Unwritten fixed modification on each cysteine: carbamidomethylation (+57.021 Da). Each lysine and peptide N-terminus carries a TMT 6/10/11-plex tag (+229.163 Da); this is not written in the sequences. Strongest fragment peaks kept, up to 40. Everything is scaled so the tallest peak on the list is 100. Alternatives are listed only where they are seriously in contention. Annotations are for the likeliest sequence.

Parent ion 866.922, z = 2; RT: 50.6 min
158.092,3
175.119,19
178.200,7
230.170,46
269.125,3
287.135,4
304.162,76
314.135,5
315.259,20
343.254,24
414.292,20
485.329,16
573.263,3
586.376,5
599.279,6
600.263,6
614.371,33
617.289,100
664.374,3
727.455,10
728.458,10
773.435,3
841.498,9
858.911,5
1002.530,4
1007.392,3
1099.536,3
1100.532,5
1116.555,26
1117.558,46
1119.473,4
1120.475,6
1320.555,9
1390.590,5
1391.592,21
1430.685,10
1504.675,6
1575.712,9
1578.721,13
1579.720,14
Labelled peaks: 158.092 y1-NH3, 175.119 y1, 230.170 cleaved tag, 287.135 y2-NH3, 304.162 y2, 314.135 DPT internal, 315.259 a1, 343.254 b1, 414.292 b2, 485.329 b3, 586.376 a4, 599.279 y5-H2O, 600.263 y5-NH3, 614.371 b4, 617.289 y5, 727.455 b5, 841.498 b6, 1099.536 b8-NH3, 1116.555 b8, 1119.473 y9, 1390.590 y12
Possible sequences:
* IAAELNCDPTDER (firm)
Calculated monoisotopic mass: 1731.8301 Da; Protein: Kynureninase (Kynu, Q9CXF0); Observed mass: 1731.829 Da; Residues whose order the peaks leave open: C7-D8, P9-D11

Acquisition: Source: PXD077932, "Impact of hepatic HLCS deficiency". The biological material was derived from Mus musculus. The sample: run type: fraction series; material: liver; genotype: Hlcs floxed; time: 24 h fasted; tmt mix: eGFP-injected control and iCre-injected Hlcs liver knockout; fraction: 23. Cleavage enzyme: trypsin. Instrument used: Orbitrap Fusion Lumos. Fragmentation used: HCD.